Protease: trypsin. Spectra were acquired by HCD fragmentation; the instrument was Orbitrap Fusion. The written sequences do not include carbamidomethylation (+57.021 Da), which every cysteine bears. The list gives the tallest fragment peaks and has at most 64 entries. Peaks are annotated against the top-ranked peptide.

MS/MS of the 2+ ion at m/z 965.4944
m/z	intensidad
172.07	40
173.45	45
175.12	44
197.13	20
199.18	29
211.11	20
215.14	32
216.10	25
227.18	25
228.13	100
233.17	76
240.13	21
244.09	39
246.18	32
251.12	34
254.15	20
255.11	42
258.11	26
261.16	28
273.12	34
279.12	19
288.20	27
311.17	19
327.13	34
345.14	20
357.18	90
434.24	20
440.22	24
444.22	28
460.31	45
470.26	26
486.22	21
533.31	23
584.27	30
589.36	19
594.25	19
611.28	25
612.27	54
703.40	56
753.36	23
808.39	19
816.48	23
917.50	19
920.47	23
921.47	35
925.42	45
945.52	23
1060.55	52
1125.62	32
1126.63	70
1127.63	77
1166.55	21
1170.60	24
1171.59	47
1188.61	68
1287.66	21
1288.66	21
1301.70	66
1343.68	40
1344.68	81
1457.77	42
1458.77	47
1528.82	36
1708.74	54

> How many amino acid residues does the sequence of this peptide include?
18 residues long.

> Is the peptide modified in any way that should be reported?
No modifications to list.

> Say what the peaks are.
[(246.18, "y2 +VK"), (460.31, "y4 +TL"), (589.36, "y5 +E"), (703.40, "y6 +N"), (816.48, "y7 +I"), (945.52, "y8 +E"), (1060.55, "y9 +D"), (1188.61, "y10 +Q"), (1301.70, "y11 +I"), (1528.82, "y14 +GGL"), (172.07, "b2 +GN"), (273.12, "b3 +T"), (1170.60, "y10-H2O"), (1171.59, "y10-NH3"), (255.11, "b3-H2O"), (611.28, "b7-H2O"), (612.27, "b7-NH3"), (228.13, "int GGL"), (244.09, "int EGG"), (327.13, "int NTE-H2O"), (345.14, "int NTE"), (357.18, "int IQD"), (470.26, "int LIQD"), (486.22, "int IQDE")]

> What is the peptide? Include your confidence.
  GNTEGGLIQDEINETLVK: 0.99

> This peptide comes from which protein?
uroporphyrinogen-III C-methyltransferase (cobA, D5RAQ2), residues 59 to 76.

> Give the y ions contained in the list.
y2, y4, y5, y6, y7, y8, y9, y10, y11 and y14.

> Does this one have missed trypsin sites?
Zero missed sites.

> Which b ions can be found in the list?
b2 and b3.